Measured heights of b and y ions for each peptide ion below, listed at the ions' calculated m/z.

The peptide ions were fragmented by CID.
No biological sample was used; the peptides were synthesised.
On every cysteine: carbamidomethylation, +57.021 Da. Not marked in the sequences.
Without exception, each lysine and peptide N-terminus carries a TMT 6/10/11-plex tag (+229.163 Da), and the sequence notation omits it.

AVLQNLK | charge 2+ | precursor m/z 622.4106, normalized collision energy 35
• 301.207 → 698 (b1)
• 376.276 → 714 (y1)
• 400.276 → 810 (b2)
• 472.311 → 32 (y6++)
• 489.360 → 302 (y2)
• 513.360 → 619 (b3)
• 603.403 → 667 (y3)
• 641.418 → 397 (b4)
• 731.461 → 571 (y4)
• 755.461 → 365 (b5)
• 844.545 → 1000 (y5)
• 868.545 → 428 (b6)
• 943.614 → 746 (y6)

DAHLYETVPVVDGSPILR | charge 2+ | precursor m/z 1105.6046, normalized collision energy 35
• 345.197 → 130 (b1)
• 416.234 → 110 (b2)
• 498.340 → 50 (y4)
• 526.809 → 30 (y10++)
• 553.293 → 330 (b3)
• 585.372 → 10 (y5)
• 626.867 → 10 (y12++)
• 642.393 → 890 (y6)
• 666.377 → 320 (b4)
• 757.420 → 80 (y7)
• 829.441 → 220 (b5)
• 856.489 → 60 (y8)
• 933.510 → 30 (y17++)
• 955.557 → 20 (y9)
• 958.483 → 290 (b6)
• 1018.549 → 20 (b17++)
• 1052.610 → 1000 (y10)
• 1059.531 → 130 (b7)
• 1151.678 → 160 (y11)
• 1158.599 → 350 (b8)
• 1252.726 → 290 (y12)
• 1255.652 → 20 (b9)
• 1354.720 → 40 (b10)
• 1381.769 → 200 (y13)
• 1453.789 → 40 (b11)
• 1544.832 → 350 (y14)
• 1568.816 → 280 (b12)
• 1657.916 → 140 (y15)
• 1712.869 → 10 (b14)
• 1794.975 → 50 (y16)
• 1866.012 → 70 (y17)

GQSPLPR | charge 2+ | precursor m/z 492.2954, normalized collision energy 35
• 175.119 → 170 (y1)
• 272.172 → 140 (y2)
• 287.192 → 50 (b1)
• 385.256 → 20 (y3)
• 415.250 → 170 (b2)
• 482.309 → 150 (y4)
• 502.282 → 190 (b3)
• 569.341 → 120 (y5)
• 599.335 → 30 (b4)
• 697.399 → 60 (y6)
• 712.419 → 1000 (b5)
• 809.472 → 80 (b6)

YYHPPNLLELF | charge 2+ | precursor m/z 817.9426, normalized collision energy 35
• 393.234 → 30 (b1)
• 501.256 → 50 (b6++)
• 540.298 → 10 (y9++)
• 556.297 → 70 (b2)
• 557.798 → 200 (b7++)
• 614.340 → 200 (b8++)
• 634.381 → 10 (y5)
• 678.861 → 1000 (b9++)
• 693.356 → 510 (b3)
• 735.403 → 560 (b10++)
• 790.409 → 40 (b4)
• 845.477 → 10 (y7)
• 942.529 → 350 (y8)
• 1001.504 → 20 (b6)
• 1079.588 → 10 (y9)
• 1114.588 → 20 (b7)
• 1227.672 → 20 (b8)
• 1356.715 → 10 (b9)

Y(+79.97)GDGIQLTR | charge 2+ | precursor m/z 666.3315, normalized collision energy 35
• 259.158 → 20 (y4++)
• 276.167 → 40 (y2)
• 389.251 → 70 (y3)
• 473.200 → 40 (b1)
• 517.309 → 90 (y4)
• 530.221 → 20 (b2)
• 630.393 → 30 (y5)
• 645.248 → 1000 (b3)
• 687.415 → 990 (y6)
• 702.270 → 70 (b4)
• 802.442 → 20 (y7)
• 815.354 → 150 (b5)
• 859.463 → 60 (y8)
• 943.412 → 180 (b6)
• 1056.496 → 90 (b7)
• 1157.544 → 50 (b8)

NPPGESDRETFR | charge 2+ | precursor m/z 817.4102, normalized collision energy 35
• 322.187 → 55 (y2)
• 344.213 → 473 (b1)
• 423.235 → 164 (y3)
• 441.266 → 73 (b2)
• 548.755 → 55 (y9++)
• 552.278 → 236 (y4)
• 595.340 → 36 (b4)
• 597.281 → 18 (y10++)
• 606.296 → 18 (b9++)
• 645.807 → 873 (y11++)
• 656.820 → 36 (b10++)
• 708.379 → 1000 (y5)
• 724.383 → 364 (b5)
• 730.354 → 655 (b11++)
• 811.415 → 18 (b6)
• 910.438 → 164 (y7)
• 926.442 → 909 (b7)
• 1082.543 → 36 (b8)
• 1096.502 → 18 (y9)
• 1193.555 → 55 (y10)
• 1211.585 → 182 (b9)
• 1290.607 → 200 (y11)
• 1459.702 → 164 (b11)

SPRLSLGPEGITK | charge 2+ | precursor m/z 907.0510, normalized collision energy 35
• 317.202 → 104 (b1)
• 376.276 → 442 (y1)
• 437.266 → 13 (y6++)
• 477.323 → 377 (y2)
• 519.319 → 26 (b8++)
• 570.356 → 169 (b3)
• 583.840 → 52 (b9++)
• 590.407 → 65 (y3)
• 612.351 → 65 (b10++)
• 647.429 → 1000 (y4)
• 668.893 → 78 (b11++)
• 683.440 → 78 (b4)
• 700.427 → 65 (y11++)
• 719.417 → 143 (b12++)
• 748.954 → 675 (y12++)
• 770.472 → 78 (b5)
• 776.472 → 65 (y5)
• 873.524 → 325 (y6)
• 883.556 → 338 (b6)
• 930.546 → 390 (y7)
• 940.578 → 169 (b7)
• 1037.630 → 26 (b8)
• 1043.630 → 156 (y8)
• 1130.662 → 182 (y9)
• 1166.673 → 935 (b9)
• 1223.695 → 104 (b10)
• 1243.746 → 221 (y10)
• 1336.779 → 286 (b11)
• 1437.826 → 234 (b12)
• 1496.900 → 195 (y12)

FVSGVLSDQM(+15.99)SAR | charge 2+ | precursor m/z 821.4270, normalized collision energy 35
• 377.239 → 333 (b1)
• 476.307 → 333 (b2)
• 608.282 → 833 (y5)
• 719.429 → 333 (b5)
• 810.341 → 167 (y7)
• 832.513 → 167 (b6)
• 923.425 → 167 (y8)
• 1034.572 → 1000 (b8)
• 1166.547 → 167 (y11)
• 1265.615 → 167 (y12)